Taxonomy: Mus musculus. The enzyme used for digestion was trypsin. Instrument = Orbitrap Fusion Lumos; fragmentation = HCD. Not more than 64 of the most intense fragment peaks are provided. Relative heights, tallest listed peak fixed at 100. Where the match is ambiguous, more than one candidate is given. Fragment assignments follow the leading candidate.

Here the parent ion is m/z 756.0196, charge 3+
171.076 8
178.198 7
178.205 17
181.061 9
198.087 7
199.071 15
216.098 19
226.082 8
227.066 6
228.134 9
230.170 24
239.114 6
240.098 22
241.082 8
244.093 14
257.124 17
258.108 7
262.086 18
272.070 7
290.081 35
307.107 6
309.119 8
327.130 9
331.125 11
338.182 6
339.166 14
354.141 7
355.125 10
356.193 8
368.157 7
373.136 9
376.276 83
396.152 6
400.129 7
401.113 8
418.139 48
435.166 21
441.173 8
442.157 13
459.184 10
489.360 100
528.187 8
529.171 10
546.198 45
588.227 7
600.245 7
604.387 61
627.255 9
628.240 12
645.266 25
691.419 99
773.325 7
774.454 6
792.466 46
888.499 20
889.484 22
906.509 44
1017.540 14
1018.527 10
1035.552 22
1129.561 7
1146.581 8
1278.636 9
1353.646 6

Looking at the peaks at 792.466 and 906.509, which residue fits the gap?
A residue mass of 114.043, that of asparagine (N), matches the observed gap of 114.043.

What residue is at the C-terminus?
Lysine, i.e. K.

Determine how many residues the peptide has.
17 amino acid residues.

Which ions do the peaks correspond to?
y(1) at 376.28, y(2) at 489.36, y(3) at 604.39, y(4) at 691.42, y(5) at 792.47, y(6) at 906.51, y(7) at 1035.55, y(9) at 1278.64, b(2) at 290.08, b(3) at 418.14, b(4) at 546.20, b(5) at 645.27, b(6) at 773.33, y(5)-H2O at 774.45, y(6)-H2O at 888.50, y(6)-NH3 at 889.48, y(7)-H2O at 1017.54, y(7)-NH3 at 1018.53, y(8)-NH3 at 1146.58, b(2)-H2O at 272.07, b(3)-H2O at 400.13, b(3)-NH3 at 401.11, b(4)-H2O at 528.19, b(4)-NH3 at 529.17, b(5)-H2O at 627.26, b(5)-NH3 at 628.24, a(2) at 262.09, int. QS-H2O at 198.09, int. QS at 216.10, int. QV at 228.13, int. EQ-H2O at 240.10, int. QD at 244.09, int. QQ at 257.12, int. EQ at 258.11, int. SQD at 331.13, int. DQE-H2O at 355.13, int. QQV at 356.19, int. DQE at 373.14, int. QSQD at 459.18, tag ion at 230.17

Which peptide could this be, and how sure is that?
1. C[+57.0215]EQQVQSQDQENTSDLK[+229.1629]: 99%

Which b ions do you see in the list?
b2, b3, b4, b5 and b6.

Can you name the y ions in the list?
y1, y2, y3, y4, y5, y6, y7 and y9.

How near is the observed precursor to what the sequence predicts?
Referenced to the computed m/z of 756.0200, the error is -0.5 ppm.